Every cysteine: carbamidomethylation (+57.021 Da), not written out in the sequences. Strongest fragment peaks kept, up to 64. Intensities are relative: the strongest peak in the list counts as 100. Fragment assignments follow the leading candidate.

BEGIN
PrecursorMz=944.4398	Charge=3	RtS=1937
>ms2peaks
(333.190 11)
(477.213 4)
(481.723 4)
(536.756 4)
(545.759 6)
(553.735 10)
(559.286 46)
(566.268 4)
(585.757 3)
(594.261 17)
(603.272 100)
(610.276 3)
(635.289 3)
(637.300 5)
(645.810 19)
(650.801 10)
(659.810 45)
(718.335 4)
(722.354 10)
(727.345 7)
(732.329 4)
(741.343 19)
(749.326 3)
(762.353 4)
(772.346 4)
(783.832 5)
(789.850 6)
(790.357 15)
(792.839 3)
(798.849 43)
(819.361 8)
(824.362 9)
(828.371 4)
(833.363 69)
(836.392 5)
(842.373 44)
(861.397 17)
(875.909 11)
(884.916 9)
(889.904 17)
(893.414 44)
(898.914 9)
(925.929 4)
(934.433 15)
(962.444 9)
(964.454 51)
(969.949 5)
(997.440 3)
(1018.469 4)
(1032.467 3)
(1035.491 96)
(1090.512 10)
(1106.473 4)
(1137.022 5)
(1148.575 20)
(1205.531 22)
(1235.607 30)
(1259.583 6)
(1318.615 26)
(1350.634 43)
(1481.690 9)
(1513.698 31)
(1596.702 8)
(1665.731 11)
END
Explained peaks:
333.190	y(2) +WK
559.286	y(4) +PE
722.354	y(5) +Y
836.392	y(6) +N
893.414	y(7) +G
964.454	y(8) +A
1035.491	y(9) +A
1148.575	y(10) +I
1235.607	y(11) +S
1350.634	y(12) +D
1513.698	y(13) +Y
566.268	b(6)
790.357	b(8) +SH
861.397	b(9) +A
962.444	b(10) +T
481.723	b(10)++
1090.512	b(11) +Q
545.759	b(11)++
1205.531	b(12) +D
603.272	b(12)++
1318.615	b(13) +L
659.810	b(13)++
1481.690	b(14) +Y
741.343	b(14)++
1596.702	b(15) +D
798.849	b(15)++
842.373	b(16)++ +S
898.914	b(17)++ +I
934.433	b(18)++ +A
969.949	b(19)++ +A
1137.022	b(22)++ +GNY
819.361	y(6)-NH3
1018.469	y(9)-NH3
635.289	b(7)-H2O
772.346	b(8)-H2O
536.756	b(11)-H2O++
594.261	b(12)-H2O++
650.801	b(13)-H2O++
732.329	b(14)-H2O++
789.850	b(15)-H2O++
1665.731	b(16)-H2O
833.363	b(16)-H2O++
889.904	b(17)-H2O++
925.929	b(18)-NH3++
Candidate: VGGTNHSHATQDLYDSIAAGNYPEWK [0.99]
Formula: C124H179N35O42
Theoretical neutral mass: 2830.2947 Da
Precursor mass error: +1.0 ppm
Order not fixed by the main ion series: V1-H6, S7-H8, P23-E24, W25-K26

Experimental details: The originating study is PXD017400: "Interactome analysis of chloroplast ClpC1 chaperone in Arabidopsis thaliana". This one is from Arabidopsis thaliana. Conditions of this sample: material: rosette leaf, StrepTactin affinity eluate. Proteins were digested with trypsin. These spectra were measured on Q Exactive.